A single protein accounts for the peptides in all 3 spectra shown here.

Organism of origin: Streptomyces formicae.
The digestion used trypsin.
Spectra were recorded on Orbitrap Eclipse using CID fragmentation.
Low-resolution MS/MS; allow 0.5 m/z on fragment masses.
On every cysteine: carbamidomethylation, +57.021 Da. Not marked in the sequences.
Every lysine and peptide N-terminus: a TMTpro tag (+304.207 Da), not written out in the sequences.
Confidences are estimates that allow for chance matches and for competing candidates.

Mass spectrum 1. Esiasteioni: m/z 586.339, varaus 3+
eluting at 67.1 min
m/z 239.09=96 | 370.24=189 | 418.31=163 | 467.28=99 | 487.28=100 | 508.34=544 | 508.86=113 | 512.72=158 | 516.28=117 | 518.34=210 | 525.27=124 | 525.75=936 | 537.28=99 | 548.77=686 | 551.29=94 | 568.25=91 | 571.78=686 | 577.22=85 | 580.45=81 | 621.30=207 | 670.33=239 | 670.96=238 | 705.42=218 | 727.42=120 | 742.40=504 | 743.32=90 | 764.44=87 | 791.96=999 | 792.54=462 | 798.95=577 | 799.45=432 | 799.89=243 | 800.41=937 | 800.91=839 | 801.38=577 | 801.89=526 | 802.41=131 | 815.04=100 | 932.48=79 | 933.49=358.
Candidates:
1. IWTPGRPEVIER | almost certain
What each peak is:
516.28: y4
742.40: y6
577.22: y10++
670.33: y11++
418.31: b1
705.42: b3
508.34: b6++
621.30: b8++
727.42: b10++
791.96: b11++
580.45: p-H2O+++
743.32: y6 isotope

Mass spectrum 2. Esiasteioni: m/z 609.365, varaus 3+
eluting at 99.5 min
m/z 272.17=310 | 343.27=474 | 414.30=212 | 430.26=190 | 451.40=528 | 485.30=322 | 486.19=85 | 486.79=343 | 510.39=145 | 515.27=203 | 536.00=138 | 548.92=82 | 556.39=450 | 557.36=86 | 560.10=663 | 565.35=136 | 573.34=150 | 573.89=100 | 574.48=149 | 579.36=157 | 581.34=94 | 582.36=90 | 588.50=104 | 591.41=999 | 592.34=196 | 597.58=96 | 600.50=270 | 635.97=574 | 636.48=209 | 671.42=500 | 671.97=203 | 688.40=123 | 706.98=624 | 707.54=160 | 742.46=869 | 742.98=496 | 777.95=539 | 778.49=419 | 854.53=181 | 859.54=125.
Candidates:
1. QVIDVLGQIAAAAPR | almost certain
What each peak is:
272.17: y2
343.27: y3
414.30: y4
485.30: y5
556.39: y6
854.53: y9
591.41: y12++
859.54: b5
579.36: b8++
635.97: b9++
671.42: b10++
706.98: b11++
777.95: b13++
515.27: b7++ or b2-NH3
742.46: b12++ or b4-H2O
486.19: y5 isotope
557.36: y6 isotope

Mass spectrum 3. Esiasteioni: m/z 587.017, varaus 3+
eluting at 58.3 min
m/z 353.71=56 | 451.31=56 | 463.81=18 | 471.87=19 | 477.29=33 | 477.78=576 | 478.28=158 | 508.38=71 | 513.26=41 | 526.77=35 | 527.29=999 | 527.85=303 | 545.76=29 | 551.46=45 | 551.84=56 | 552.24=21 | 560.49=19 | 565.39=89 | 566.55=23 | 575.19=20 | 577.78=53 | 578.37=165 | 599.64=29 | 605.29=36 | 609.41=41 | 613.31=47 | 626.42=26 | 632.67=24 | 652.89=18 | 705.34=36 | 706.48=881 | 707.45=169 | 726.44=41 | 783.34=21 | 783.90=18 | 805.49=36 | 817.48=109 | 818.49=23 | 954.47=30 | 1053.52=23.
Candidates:
1. QGDVIHVPTGK | almost certain
What each peak is:
451.31: y1
508.38: y2
609.41: y3
706.48: y4
353.71: y4++
805.49: y5
577.78: y8++
605.29: b3
817.48: b5
954.47: b6
477.78: b6++
1053.52: b7
527.29: b7++
707.45: y4 isotope
818.49: b5 isotope

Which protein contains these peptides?
Probable helicase HelY (KY5_1432c, A0A291Q3V7).

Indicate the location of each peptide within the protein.
IWTPGRPEVIER (279-290), QGDVIHVPTGK (577-587), QVIDVLGQIAAAAPR (895-909).

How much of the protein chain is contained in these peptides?
The peptides cover 38 of the 936 residues, i.e. 4%.